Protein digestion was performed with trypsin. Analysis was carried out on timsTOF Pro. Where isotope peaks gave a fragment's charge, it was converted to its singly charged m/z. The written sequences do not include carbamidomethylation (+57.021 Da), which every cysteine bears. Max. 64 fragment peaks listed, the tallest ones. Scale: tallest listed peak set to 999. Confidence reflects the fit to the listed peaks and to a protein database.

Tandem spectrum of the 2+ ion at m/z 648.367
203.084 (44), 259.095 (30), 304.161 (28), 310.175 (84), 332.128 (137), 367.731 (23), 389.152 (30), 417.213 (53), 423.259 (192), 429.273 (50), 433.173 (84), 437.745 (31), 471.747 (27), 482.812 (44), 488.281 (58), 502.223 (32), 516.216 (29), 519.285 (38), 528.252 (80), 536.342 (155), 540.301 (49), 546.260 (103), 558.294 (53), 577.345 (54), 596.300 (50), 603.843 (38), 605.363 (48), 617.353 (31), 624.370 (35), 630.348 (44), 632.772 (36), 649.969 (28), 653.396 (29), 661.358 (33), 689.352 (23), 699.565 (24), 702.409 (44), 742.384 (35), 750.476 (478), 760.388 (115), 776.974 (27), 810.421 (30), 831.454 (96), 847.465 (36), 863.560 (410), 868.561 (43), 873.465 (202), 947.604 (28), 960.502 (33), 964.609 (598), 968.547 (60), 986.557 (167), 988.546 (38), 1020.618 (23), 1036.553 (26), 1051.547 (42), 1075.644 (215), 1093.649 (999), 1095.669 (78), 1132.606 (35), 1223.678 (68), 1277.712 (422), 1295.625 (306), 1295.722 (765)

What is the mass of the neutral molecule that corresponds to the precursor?
In daltons, 1294.719, from (m/z − 1.00728) × 2.

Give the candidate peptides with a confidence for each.
AMETLK(hib)ILYK
ID confidence: very likely, 90%
Lower-ranked matches: none

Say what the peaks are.
310.175 y2+, 423.259 y3+, 536.342 y4+, 750.476 y5+, 863.560 y6+, 964.609 y7+, 482.812 y7++, 1093.649 y8+, 203.084 b2+, 332.128 b3+, 433.173 b4+, 546.260 b5+, 760.388 b6+, 873.465 b7+, 986.557 b8+, 1075.644 y8-H2O+, 603.843 y9-H2O++, 528.252 b5-H2O+, 742.384 b6-H2O+, 968.547 b8-H2O+, 1132.606 b9-NH3+, 1295.722 parent+, 429.273 internal TLK(hib)

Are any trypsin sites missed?
No missed sites.